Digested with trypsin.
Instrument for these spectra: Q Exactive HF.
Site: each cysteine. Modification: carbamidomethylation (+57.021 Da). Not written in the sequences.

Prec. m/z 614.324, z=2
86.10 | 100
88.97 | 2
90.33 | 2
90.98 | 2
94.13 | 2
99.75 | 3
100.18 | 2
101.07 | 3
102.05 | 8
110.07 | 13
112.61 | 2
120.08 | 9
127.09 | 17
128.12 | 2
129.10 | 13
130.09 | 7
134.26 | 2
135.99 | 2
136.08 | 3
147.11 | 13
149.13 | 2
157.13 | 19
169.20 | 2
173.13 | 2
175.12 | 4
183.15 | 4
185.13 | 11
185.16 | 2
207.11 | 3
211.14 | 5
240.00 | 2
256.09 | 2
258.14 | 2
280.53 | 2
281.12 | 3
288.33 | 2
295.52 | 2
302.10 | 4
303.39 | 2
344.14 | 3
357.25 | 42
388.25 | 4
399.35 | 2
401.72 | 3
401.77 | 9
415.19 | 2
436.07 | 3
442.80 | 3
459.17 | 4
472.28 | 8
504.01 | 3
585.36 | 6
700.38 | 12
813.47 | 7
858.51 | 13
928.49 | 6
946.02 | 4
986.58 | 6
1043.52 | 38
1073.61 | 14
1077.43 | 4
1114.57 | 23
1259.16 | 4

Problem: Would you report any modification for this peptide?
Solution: No, none.

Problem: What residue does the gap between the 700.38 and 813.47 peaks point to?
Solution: That is a gap of 113.09, so it matches leucine or isoleucine (L/I) (residue mass 113.08).

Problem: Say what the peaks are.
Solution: 147.11 (y1 +K), 357.25 (y3 +PI), 472.28 (y4 +D), 585.36 (y5 +L), 700.38 (y6 +D), 813.47 (y7 +L), 928.49 (y8 +D), 1043.52 (y9 +D), 1114.57 (y10 +A), 185.13 (b2 +IA), 415.19 (b4 +DD), 129.10 (y1-H2O), 130.09 (y1-NH3), 157.13 (a2), 183.15 (internal PI-CO), 211.14 (internal PI), 302.10 (internal ADD), 344.14 (internal DDL), 459.17 (internal DDLD), 86.10 (immonium L/I)

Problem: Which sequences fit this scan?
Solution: {"IADDLDLDPIK": "high, 99%"}

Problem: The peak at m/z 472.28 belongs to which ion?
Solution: The signal at m/z 472.28 is annotated y4: the last 4 residues (DPIK), charge 1+.

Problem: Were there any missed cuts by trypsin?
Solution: The peptide contains none.